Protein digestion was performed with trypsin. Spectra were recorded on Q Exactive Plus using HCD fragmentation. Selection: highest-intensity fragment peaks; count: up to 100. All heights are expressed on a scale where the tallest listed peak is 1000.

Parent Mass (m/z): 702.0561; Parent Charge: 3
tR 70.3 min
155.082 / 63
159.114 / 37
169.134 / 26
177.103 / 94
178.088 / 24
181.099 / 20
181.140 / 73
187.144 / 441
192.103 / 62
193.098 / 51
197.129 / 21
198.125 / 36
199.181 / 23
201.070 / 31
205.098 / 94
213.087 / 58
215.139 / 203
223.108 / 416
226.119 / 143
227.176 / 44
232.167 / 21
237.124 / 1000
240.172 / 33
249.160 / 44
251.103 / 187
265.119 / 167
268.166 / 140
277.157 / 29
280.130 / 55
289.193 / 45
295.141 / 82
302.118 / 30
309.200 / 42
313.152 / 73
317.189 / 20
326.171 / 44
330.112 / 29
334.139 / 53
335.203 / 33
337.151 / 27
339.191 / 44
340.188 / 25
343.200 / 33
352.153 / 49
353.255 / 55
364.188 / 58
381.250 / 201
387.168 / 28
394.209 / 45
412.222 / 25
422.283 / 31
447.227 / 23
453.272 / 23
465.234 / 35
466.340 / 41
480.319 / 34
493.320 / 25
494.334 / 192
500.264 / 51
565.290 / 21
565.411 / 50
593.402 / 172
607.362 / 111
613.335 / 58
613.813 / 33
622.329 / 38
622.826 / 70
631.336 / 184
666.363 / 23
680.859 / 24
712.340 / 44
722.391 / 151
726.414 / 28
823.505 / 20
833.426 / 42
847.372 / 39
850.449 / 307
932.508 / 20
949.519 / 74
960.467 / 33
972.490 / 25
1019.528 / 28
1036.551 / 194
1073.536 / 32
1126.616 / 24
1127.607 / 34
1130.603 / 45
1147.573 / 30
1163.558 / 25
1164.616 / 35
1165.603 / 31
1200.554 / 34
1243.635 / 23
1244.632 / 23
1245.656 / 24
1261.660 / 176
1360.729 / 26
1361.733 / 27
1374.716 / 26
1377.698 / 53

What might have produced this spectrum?
SYPGLLIVPQSVQDNALQR(+6) (confidence 0.99)

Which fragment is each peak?
181.140 y1, 223.108 a2, 251.103 b2, 268.166 int(PGL), 295.141 int(PQS-H2O), 309.200 y2, 313.152 int(PQS), 381.250 int(PGLL), 387.168 b4-H2O, 412.222 int(VPQS), 422.283 y3, 493.320 y4, 494.334 int(PGLLI), 593.402 int(PGLLIV), 607.362 y5, 613.335 b6-H2O, 622.329 y11-H2O^2, 622.826 y11-NH3^2, 722.391 y6, 726.414 b7-H2O, 833.426 y7-NH3, 850.449 y7, 949.519 y8, 1019.528 y9-NH3, 1036.551 y9, 1147.573 y10-NH3, 1164.616 y10, 1244.632 y11-NH3, 1261.660 y11, 1360.729 y12, 1361.733 y12 iso1

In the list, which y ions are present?
y1, y2, y3, y4, y5, y6, y7, y8, y9, y10, y11 and y12.

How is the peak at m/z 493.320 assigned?
At m/z 493.320: y4, corresponding to the last 4 residues (ALQR), charge 1+.